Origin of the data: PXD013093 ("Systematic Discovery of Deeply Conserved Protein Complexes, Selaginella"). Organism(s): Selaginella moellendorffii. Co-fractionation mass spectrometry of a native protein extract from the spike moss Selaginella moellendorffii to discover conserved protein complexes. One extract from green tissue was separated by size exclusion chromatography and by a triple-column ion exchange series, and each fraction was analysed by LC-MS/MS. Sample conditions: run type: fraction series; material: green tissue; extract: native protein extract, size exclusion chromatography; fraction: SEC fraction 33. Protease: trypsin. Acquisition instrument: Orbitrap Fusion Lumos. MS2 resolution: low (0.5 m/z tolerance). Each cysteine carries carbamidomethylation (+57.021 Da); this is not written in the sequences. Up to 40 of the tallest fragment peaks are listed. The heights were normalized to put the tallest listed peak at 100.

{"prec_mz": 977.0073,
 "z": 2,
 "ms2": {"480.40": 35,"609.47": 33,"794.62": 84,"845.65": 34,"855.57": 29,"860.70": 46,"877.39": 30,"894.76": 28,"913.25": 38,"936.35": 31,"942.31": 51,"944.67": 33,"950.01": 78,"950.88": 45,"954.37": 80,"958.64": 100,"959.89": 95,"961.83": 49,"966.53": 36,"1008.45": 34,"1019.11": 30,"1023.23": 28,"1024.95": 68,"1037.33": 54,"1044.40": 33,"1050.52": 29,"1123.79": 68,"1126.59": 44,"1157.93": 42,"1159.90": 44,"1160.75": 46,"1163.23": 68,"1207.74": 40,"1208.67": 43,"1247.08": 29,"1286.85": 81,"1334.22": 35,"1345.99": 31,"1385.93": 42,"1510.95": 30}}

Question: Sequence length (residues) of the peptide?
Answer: It contains 19 residues.

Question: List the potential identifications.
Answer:
1. GAAAAIIVYDITNAESFAR | near certain

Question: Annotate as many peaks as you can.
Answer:
y4	480.40
y5	609.47
y7	794.62
y17²⁺	913.25
y10	1123.79
b12	1159.90
y11	1286.85
y12	1385.93

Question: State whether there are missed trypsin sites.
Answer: Zero.

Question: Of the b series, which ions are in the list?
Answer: b12.

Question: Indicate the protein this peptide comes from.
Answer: Rab family GTPase (Rab5-1, D8SWR5), residues 82 to 100.